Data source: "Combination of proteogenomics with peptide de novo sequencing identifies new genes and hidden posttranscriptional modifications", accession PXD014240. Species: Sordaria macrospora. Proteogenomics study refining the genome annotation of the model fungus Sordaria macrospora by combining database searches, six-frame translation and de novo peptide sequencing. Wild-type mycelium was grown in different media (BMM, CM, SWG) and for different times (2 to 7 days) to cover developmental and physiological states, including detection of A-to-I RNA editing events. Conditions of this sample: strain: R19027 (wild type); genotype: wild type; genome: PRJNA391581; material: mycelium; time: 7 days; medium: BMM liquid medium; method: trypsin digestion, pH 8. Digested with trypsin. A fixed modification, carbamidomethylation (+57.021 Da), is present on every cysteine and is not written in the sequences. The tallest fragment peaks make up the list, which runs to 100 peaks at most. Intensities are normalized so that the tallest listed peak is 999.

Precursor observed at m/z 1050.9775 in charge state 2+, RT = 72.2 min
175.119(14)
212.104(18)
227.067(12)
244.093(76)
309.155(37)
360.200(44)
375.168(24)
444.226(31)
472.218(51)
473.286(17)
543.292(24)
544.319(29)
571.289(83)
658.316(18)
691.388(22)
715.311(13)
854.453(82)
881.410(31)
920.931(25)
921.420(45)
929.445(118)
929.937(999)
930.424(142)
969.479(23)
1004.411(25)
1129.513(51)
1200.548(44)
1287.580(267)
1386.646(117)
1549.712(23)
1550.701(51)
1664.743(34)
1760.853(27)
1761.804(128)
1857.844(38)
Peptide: DQPPNYVSACDYFALGGAR
Match probability: 0.99
Modified residues: only the fixed ones
Formula: C92H133N25O30S
Mass error: +1.6 ppm
Matched intensity: 44%
Bond coverage: 13 of 18
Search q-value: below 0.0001
Source protein: Amidase domain-containing protein (SMACR_00502, A0A8S9A442)
Residues: 294-312
Organism: Sordaria macrospora
Peptide ends: one end was not made by the enzyme
Peak labels: 175.12 y1, 227.07 b2-NH3, 244.09 b2, 309.16 PPN internal, 360.20 y4, 375.17 PNY internal, 472.22 PPNY internal, 473.29 y5, 544.32 y6, 571.29 PPNYV internal, 658.32 PPNYVS internal, 691.39 y7, 715.31 b6, 854.45 y8, 920.93 y17-NH3(2+), 929.45 y17(2+), 969.48 y9, 1129.51 y10, 1200.55 y11, 1287.58 y12, 1386.65 y13, 1549.71 y14, 1857.84 y17